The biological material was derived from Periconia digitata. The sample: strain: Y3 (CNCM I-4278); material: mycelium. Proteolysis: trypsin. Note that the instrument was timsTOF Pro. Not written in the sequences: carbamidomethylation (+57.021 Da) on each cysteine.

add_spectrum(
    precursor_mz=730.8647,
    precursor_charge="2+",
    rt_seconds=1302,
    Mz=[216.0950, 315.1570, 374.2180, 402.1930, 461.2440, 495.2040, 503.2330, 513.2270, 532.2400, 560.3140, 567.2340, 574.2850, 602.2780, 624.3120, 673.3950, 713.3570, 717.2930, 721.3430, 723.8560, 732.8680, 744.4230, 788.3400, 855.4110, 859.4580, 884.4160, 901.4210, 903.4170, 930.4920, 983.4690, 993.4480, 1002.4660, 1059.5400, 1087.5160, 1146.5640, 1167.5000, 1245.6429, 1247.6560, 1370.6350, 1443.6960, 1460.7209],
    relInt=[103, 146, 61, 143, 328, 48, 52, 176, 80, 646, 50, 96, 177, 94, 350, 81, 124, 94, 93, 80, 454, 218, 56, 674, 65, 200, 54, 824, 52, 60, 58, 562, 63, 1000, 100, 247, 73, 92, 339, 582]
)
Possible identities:
1. TNVSEADAIVSQAR (99%)
PTMs: none
Monoisotopic mass: 1459.7267 Da
Error: -8.1 ppm
Matched intensity: 79%
Bond coverage: 10 of 13
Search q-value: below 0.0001
From protein: PPM-type phosphatase domain-containing protein (PDIGIT_LOCUS5684, A0A9W4UAI0)
Position in protein: 637-650
Species: Periconia digitata
Order not fixed by the main ion series: T1-N2, Q12-R14
Peaks accounted for: y3 at 374.2180, y4 at 461.2440, y5 at 560.3140, y6 at 673.3950, y7 at 744.4230, y8 at 859.4580, y9 at 930.4920, y10 at 1059.5400, y11 at 1146.5640, y12 at 1245.6429, b2 at 216.0950, b4 at 402.1930, b6 at 602.2780, b7 at 717.2930, b8 at 788.3400, b9 at 901.4210, b11 at 1087.5160, b5-H2O at 513.2270, b10-NH3 at 983.4690, prec at 1460.7209